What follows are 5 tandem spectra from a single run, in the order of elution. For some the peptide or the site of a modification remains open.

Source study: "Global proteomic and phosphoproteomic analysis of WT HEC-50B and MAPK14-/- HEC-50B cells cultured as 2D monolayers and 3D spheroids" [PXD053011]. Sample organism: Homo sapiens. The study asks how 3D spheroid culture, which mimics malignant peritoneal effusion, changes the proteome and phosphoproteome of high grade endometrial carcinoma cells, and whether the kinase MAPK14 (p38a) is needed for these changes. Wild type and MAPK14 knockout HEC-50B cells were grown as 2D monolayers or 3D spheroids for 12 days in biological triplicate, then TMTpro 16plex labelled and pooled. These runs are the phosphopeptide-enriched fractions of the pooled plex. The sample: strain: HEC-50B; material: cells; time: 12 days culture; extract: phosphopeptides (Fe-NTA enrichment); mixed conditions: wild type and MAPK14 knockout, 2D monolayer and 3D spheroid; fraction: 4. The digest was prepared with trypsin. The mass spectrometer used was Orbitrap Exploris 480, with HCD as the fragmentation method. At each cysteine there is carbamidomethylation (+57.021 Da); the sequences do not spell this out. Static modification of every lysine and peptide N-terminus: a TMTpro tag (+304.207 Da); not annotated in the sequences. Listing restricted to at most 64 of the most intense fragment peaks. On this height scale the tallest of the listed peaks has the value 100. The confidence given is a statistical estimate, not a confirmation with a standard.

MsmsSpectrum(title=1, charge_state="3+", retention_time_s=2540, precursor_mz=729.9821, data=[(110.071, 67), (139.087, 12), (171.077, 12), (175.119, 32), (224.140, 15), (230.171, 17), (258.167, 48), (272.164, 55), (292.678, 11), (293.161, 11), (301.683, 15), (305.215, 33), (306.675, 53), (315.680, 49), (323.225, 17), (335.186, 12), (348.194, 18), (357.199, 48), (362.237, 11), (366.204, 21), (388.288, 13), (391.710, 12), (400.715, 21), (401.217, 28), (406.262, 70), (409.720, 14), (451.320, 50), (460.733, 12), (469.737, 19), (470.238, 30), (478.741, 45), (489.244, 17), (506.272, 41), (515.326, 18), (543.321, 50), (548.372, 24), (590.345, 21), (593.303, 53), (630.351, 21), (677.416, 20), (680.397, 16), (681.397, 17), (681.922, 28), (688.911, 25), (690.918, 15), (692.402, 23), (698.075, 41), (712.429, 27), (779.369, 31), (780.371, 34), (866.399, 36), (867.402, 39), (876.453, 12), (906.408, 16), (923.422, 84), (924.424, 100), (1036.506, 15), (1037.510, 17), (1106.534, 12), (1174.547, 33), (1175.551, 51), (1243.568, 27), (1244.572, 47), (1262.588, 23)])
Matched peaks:
| m/z | ion |
|---|---|
| 175.119 | y1 +R |
| 506.272 | y4 +PFS |
| 593.303 | y5 +S |
| 779.369 | y7 +GE |
| 866.399 | y8 +S |
| 923.422 | y9 +G |
| 1036.506 | y10 +L |
| 406.262 | b1 +T |
| 543.321 | b2 +H |
| 272.164 | b2^2+ |
| 630.351 | b3 +S |
| 315.680 | b3^2+ |
| 489.244 | y4-NH3 |
| 306.675 | b3-H2O^2+ |
| 357.199 | b4-H3PO4^2+ |
| 400.715 | b5-H3PO4^2+ |
| 515.326 | a2 |
| 110.071 | imm. H |
| 305.215 | cleaved tag |
| 867.402 | y8 M+1 |
| 1037.510 | y10 M+1 |
Peptide: THST[Phospho]SSS[Phospho]LGSGESPFSR
Confidence in the match: 30%
Other candidates: THST[Phospho]SS[Phospho]SLGSGESPFSR (25%); THSTS[Phospho]SS[Phospho]LGSGESPFSR (15%); THSTS[Phospho]S[Phospho]SLGSGESPFSR (15%)
Same sequence; the site is what is uncertain.
Protein match: Protein NDRG3 (NDRG3, Q9UGV2) | Residues: 329-345

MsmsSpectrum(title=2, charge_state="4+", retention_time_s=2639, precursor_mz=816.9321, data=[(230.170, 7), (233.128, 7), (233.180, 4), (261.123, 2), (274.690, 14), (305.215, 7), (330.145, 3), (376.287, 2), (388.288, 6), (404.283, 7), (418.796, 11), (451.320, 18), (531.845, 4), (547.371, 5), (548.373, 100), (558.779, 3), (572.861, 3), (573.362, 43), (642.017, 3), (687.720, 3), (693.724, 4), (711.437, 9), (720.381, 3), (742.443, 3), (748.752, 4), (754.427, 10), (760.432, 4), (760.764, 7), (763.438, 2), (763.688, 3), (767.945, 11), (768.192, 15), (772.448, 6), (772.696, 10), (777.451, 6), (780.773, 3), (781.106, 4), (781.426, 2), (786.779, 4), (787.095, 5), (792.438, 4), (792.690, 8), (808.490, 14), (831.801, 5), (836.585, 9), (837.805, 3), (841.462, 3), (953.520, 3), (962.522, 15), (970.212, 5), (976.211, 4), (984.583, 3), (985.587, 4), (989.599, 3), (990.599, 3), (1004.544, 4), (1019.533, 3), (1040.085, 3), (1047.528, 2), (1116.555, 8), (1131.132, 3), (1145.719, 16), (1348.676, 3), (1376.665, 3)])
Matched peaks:
| m/z | ion |
|---|---|
| 451.320 | y1 +K |
| 548.373 | y2 +P |
| 274.690 | y2^2+ |
| 711.437 | y3 +Y |
| 808.490 | y4 +P |
| 404.283 | b1 +V |
| 836.585 | b2 +K |
| 418.796 | b2^2+ |
| 531.845 | b4^2+ +PE |
| 990.599 | y6-H3PO4 |
| 962.522 | y15-H3PO4^2+ |
| 1145.719 | b5-H3PO4 |
| 573.362 | b5-H3PO4^2+ |
| 1040.085 | b14-H3PO4^2+ |
| 376.287 | a1 |
| 792.438 | parent-H3PO4^4+ |
| 233.128 | int. PY-CO |
| 261.123 | int. PY |
| 305.215 | cleaved tag |
| 792.690 | parent-H3PO4^4+ M+1 |
Peptide: VKPET[Phospho]PPRQSHSGSIS[Phospho]PYPK
Confidence in the match: 80%
Other candidates: none in contention

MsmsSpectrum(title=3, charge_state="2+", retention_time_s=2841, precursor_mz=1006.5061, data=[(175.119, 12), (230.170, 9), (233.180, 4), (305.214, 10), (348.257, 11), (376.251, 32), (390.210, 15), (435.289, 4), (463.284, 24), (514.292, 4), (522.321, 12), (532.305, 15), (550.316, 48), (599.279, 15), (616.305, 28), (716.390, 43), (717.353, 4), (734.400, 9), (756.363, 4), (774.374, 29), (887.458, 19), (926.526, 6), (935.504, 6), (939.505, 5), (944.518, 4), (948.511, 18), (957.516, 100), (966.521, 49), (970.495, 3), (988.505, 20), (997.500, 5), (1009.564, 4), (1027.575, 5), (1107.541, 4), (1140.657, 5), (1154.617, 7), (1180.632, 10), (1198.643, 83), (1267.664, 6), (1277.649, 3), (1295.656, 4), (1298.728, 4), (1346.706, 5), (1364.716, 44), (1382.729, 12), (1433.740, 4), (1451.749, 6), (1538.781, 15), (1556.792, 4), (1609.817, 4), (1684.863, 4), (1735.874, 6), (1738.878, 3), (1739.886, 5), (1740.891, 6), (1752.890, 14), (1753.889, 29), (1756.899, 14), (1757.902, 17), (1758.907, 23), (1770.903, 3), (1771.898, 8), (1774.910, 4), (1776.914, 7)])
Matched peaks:
| m/z | ion |
|---|---|
| 175.119 | y1 +R |
| 390.210 | y3 +SQ |
| 616.305 | y5 +PE |
| 717.353 | y6 +T |
| 774.374 | y7 +G |
| 887.458 | y8 +I |
| 988.505 | y9 +T |
| 1198.643 | y11 +PL |
| 376.251 | b1 +A |
| 463.284 | b2 +S |
| 550.316 | b3 +S |
| 1295.656 | b10 |
| 599.279 | y5-NH3 |
| 756.363 | y7-H2O |
| 970.495 | y9-H2O |
| 1180.632 | y11-H2O |
| 1267.664 | y12-H3PO4 |
| 1364.716 | y13-H3PO4 |
| 1451.749 | y14-H3PO4 |
| 1538.781 | y15-H3PO4 |
| 532.305 | b3-H2O |
| 716.390 | b5-H3PO4 |
| 926.526 | b7-H3PO4 |
| 1027.575 | b8-H3PO4 |
| 1107.541 | b8-H2O |
| 1140.657 | b9-H3PO4 |
| 1277.649 | b10-H2O |
| 1298.728 | b11-H3PO4 |
| 348.257 | a1 |
| 435.289 | a2 |
| 522.321 | a3 |
| 957.516 | parent-H3PO4^2+ |
| 997.500 | parent-H2O^2+ |
| 305.214 | cleaved tag |
Peptide: ASSPS[Phospho]PLTIGTPESQR
Confidence in the match: 99%
Other candidates: none in contention
Precursor error: +1.4 ppm | Share of listed intensity explained: 69% | Protein match: mRNA-decapping enzyme 1A (DCP1A, Q9NPI6) | Residues: 521-536

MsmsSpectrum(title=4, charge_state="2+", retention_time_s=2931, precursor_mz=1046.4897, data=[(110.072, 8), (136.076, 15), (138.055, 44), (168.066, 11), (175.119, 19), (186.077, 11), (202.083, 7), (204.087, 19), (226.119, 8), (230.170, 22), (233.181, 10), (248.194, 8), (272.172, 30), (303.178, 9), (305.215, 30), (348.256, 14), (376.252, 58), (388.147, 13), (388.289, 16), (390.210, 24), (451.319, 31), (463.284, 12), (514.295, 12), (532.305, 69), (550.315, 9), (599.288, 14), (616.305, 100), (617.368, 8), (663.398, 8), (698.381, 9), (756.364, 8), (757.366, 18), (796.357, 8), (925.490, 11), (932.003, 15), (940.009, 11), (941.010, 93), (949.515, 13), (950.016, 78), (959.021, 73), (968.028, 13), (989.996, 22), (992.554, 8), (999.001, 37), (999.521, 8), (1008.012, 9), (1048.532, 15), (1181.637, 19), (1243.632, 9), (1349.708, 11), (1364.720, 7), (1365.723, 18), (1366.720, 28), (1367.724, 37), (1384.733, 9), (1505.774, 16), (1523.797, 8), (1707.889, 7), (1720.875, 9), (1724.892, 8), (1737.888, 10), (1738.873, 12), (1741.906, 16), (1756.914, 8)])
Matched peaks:
| m/z | ion |
|---|---|
| 175.119 | y1 +R |
| 303.178 | y2 +Q |
| 390.210 | y3 +S |
| 616.305 | y5 +PE |
| 376.252 | b1 +A |
| 463.284 | b2 +S |
| 756.364 | y7-H2O |
| 1364.720 | y13-H3PO4 |
| 532.305 | b3-H3PO4 |
| 796.357 | b5-H3PO4 |
| 348.256 | a1 |
| 305.215 | cleaved tag |
Peptide: ASS[Phospho]PS[Phospho]PLTIGTPESQR
Confidence in the match: 45%
Other candidates: ASS[Phospho]PSPLTIGT[Phospho]PESQR (45%)
Same sequence; the site is what is uncertain.
Protein match: mRNA-decapping enzyme 1A (DCP1A, Q9NPI6) | Residues: 521-536

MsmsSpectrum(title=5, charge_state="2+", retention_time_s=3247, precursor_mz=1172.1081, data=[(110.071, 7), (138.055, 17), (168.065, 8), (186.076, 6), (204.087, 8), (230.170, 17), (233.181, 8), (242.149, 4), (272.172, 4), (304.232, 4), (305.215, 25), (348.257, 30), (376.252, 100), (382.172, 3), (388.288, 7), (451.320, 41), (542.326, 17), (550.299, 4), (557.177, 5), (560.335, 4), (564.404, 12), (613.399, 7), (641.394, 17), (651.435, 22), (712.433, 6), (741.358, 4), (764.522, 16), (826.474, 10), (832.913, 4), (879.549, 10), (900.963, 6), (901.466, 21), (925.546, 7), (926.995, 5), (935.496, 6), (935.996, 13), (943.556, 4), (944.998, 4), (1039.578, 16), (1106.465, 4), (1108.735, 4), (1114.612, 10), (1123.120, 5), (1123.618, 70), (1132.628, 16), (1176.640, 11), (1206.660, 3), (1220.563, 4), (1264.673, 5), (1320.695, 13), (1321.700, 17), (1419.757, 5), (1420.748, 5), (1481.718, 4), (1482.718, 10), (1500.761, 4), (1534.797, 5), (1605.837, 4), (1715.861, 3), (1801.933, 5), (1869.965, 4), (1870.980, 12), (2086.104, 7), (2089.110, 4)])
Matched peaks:
| m/z | ion |
|---|---|
| 451.320 | y1 +K |
| 564.404 | y2 +L |
| 651.435 | y3 +S |
| 764.522 | y4 +L |
| 879.549 | y5 +D |
| 1039.578 | y6 +C |
| 1176.640 | y7 +H |
| 1320.695 | y9 +GS |
| 1419.757 | y10 +V |
| 376.252 | b1 +A |
| 1869.965 | y15-H3PO4 |
| 935.496 | y15-H3PO4^2+ |
| 542.326 | b3-H3PO4 |
| 641.394 | b4-H3PO4 |
| 712.433 | b5-H3PO4 |
| 826.474 | b6-H3PO4 |
| 925.546 | b7-H3PO4 |
| 1206.660 | b10-H3PO4 |
| 1481.718 | b12-H3PO4 |
| 741.358 | b12-H3PO4^2+ |
| 348.257 | a1 |
| 1123.120 | parent-H3PO4^2+ |
| 110.071 | imm. H |
| 305.215 | cleaved tag |
| 935.996 | y15-H3PO4^2+ M+1 |
| 1321.700 | y9 M+1 |
Peptide: APS[Phospho]VANVGSHCDLSLK
Confidence in the match: 99%
Other candidates: none in contention
Precursor error: +2.8 ppm | Share of listed intensity explained: 57% | Protein match: Filamin-A (FLNA, P21333) | Residues: 2150-2165